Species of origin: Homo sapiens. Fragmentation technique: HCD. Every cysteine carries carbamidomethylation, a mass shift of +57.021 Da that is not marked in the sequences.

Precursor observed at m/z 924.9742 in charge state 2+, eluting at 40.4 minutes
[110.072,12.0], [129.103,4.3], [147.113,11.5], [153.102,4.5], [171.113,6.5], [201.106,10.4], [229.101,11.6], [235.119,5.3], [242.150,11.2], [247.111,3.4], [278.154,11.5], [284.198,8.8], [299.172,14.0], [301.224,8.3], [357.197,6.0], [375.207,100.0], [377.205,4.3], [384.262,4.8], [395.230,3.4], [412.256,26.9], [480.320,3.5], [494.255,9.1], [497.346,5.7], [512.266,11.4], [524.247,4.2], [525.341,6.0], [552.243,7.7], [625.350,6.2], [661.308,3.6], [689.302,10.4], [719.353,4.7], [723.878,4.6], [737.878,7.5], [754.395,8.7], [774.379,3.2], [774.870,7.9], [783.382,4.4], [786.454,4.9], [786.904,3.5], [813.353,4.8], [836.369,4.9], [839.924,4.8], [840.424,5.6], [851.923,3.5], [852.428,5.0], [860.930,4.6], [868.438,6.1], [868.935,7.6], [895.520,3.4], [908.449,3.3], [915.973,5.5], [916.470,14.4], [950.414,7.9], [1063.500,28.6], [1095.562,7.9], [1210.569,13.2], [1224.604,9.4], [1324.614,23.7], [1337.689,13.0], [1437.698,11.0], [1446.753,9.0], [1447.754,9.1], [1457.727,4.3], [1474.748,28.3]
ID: IGLQINFHGDELHPMK
Match confidence: almost certain
PTMs: none; Precursor error: -0.8 ppm; Matched intensity: 87%; Backbone bonds with an ion: 13 of 15; Protein's organism: Homo sapiens; Stretches of unproven order: H8-D10
Peak identities: imm. H = 110.072, y1-H2O = 129.103, y1 = 147.113, b2-H2O = 153.102, b2 = 171.113, int PM-CO = 201.106, int PM = 229.101, int HP = 235.119, int LQ = 242.150, y2 = 278.154, b3 = 284.198, int GLQ = 299.172, y3-H2O = 357.197, y3 = 375.207, a4 = 384.262, b4-NH3 = 395.230, b4 = 412.256, y4-H2O = 494.255, a5 = 497.346, y4 = 512.266, b5 = 525.341, y5 = 625.350, y12^2 = 719.353, b13^2 = 737.878, y6 = 754.395, y13-H2O^2 = 774.379, y13-NH3^2 = 774.870, y13^2 = 783.382, b7 = 786.454, y14^2 = 839.924, y14^2 13C = 840.424, b15^2 = 851.923, b15^2 13C = 852.428, y15^2 = 868.438, y15^2 13C = 868.935, parent-H2O^2 = 915.973, parent-NH3^2 = 916.470, y9 = 1063.500, b10 = 1095.562, y10 = 1210.569, b11 = 1224.604, y11 = 1324.614, b12 = 1337.689, y12 = 1437.698, a13 = 1446.753, a13 13C = 1447.754, b13-NH3 = 1457.727, b13 = 1474.748